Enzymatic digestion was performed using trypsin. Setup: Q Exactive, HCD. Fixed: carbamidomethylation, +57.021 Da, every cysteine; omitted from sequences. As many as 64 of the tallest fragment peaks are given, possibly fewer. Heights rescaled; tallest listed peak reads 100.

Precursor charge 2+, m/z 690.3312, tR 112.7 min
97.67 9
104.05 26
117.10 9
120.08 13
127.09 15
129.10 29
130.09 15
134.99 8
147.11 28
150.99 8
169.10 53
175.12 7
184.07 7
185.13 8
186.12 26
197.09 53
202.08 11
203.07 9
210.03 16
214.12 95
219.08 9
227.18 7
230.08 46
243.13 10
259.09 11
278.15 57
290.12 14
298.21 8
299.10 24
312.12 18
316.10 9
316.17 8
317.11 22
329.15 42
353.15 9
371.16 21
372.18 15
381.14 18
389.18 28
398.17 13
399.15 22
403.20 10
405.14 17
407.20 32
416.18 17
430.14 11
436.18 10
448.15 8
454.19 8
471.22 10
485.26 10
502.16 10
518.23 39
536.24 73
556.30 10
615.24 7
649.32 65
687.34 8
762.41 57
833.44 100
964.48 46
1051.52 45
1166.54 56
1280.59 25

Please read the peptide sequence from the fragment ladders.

The neutral mass of the precursor (m/z 690.3312, 2+) is 1378.648 Da.

The y series is read from the C-terminus and starts from water plus a proton (19.018):
y1 147.11: +128.09 = K
y2 278.15: +131.04 = M
y3 407.20: +129.05 = E
y4 536.24: +129.04 = E
y5 649.32: +113.08 = L/I
y6 762.41: +113.09 = L/I
y7 833.44: +71.03 = A
y8 964.48: +131.04 = M
y9 1051.52: +87.04 = S
y10 1166.54: +115.02 = D
y11 1280.59: +114.05 = N
From: last y ion; to: whole peptide (MH+); difference: 99.07 = V

Start at 1.007 (a proton) and follow the b series from the N-terminus:
b2 214.12: +213.11 = a mass that would fit G + R, or N + V
b3 329.15: +115.03 = D
b4 416.18: +87.03 = S

It matches VNDSMALIEEMK, which is 1378.647 Da by calculation. The masses do not tell L from I, so that choice is not read from the ladders.

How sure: firm, 99%
Peak identities:
* 833.44 = y7
* 214.12 = b2
* 536.24 = y4
* 649.32 = y5
* 762.41 = y6
* 278.15 = y2
* 1166.54 = y10
* 197.09 = b2-NH3
* 964.48 = y8
* 230.08 = int(ND)
* 1051.52 = y9
* 329.15 = b3
* 518.23 = y4-H2O
* 407.20 = y3
* 129.10 = y1-H2O
* 389.18 = y3-H2O
* 147.11 = y1
* 104.05 = imm. M
* 186.12 = a2
* 1280.59 = y11
* 299.10 = int(NDS-H2O)
* 317.11 = int(NDS)
* 399.15 = b4-NH3
* 312.12 = b3-NH3
* 416.18 = b4
* 405.14 = int(DSMA)
* 372.18 = int(IEE)
* 130.09 = y1-NH3
* 290.12 = int(SMA)
* 398.17 = b4-H2O
* 259.09 = int(EE)
* 202.08 = int(ND-CO)
* 403.20 = int(SMAL)
* 485.26 = int(LIEE)
* 243.13 = int(IE)
* 219.08 = int(SM)
* 203.07 = int(DS)
* 316.17 = int(MAL)
* 298.21 = int(ALI)
* 185.13 = int(AL)
* 448.15 = int(NDSM)
* 227.18 = int(LI)